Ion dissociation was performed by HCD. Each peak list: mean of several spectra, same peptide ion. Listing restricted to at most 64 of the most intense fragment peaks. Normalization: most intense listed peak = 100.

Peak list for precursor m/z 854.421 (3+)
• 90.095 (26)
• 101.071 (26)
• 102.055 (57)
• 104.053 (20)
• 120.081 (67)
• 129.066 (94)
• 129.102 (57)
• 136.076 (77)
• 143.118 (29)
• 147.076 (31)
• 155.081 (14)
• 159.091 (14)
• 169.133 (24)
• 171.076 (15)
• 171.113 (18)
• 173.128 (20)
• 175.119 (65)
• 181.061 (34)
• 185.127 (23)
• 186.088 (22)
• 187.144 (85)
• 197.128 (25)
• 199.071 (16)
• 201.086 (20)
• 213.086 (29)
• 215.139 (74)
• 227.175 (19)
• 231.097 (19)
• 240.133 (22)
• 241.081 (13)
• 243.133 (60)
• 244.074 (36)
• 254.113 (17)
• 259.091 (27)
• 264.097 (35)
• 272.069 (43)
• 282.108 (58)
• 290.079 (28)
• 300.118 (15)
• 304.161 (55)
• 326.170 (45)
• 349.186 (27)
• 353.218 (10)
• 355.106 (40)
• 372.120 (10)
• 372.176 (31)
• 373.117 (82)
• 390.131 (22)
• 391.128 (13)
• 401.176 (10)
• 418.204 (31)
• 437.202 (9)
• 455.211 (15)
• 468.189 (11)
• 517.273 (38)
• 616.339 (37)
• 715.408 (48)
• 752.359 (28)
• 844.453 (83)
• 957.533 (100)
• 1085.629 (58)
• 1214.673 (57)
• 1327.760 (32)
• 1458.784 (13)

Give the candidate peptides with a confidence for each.
E[-18.0106]C[+57.0215]TLETLEEM[+15.9949]LEKLEVVVNER
Certainty: near certain, 99%
Alternative assignments: none

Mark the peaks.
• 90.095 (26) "?"
• 101.071 (26) "?"
• 102.055 (57) "imm. E"
• 104.053 (20) "imm. M"
• 120.081 (67) "?"
• 129.066 (94) "?"
• 129.102 (57) "?"
• 136.076 (77) "?"
• 143.118 (29) "?"
• 147.076 (31) "?"
• 155.081 (14) "?"
• 159.091 (14) "?"
• 169.133 (24) "?"
• 171.076 (15) "?"
• 171.113 (18) "?"
• 173.128 (20) "?"
• 175.119 (65) "y(1)"
• 181.061 (34) "?"
• 185.127 (23) "?"
• 186.088 (22) "?"
• 187.144 (85) "?"
• 197.128 (25) "?"
• 199.071 (16) "?"
• 201.086 (20) "?"
• 213.086 (29) "?"
• 215.139 (74) "?"
• 227.175 (19) "?"
• 231.097 (19) "?"
• 240.133 (22) "?"
• 241.081 (13) "?"
• 243.133 (60) "?"
• 244.074 (36) "a(2)"
• 254.113 (17) "?"
• 259.091 (27) "?"
• 264.097 (35) "?"
• 272.069 (43) "b(2)"
• 282.108 (58) "?"
• 290.079 (28) "?"
• 300.118 (15) "?"
• 304.161 (55) "y(2)"
• 326.170 (45) "?"
• 349.186 (27) "?"
• 353.218 (10) "?"
• 355.106 (40) "b(3)-H2O"
• 372.120 (10) "?"
• 372.176 (31) "internal LEE"
• 373.117 (82) "b(3)"
• 390.131 (22) "?"
• 391.128 (13) "?"
• 401.176 (10) "y(3)-NH3"
• 418.204 (31) "y(3)"
• 437.202 (9) "?"
• 455.211 (15) "?"
• 468.189 (11) "b(4)-H2O"
• 517.273 (38) "y(4)"
• 616.339 (37) "y(5)"
• 715.408 (48) "y(6)"
• 752.359 (28) "?"
• 844.453 (83) "y(7)"
• 957.533 (100) "y(8)"
• 1085.629 (58) "y(9)"
• 1214.673 (57) "y(10)"
• 1327.760 (32) "y(11)"
• 1458.784 (13) "?"

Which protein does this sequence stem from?
DNA-binding protein H-NS (hns, P0ACF8), residues 20 to 40.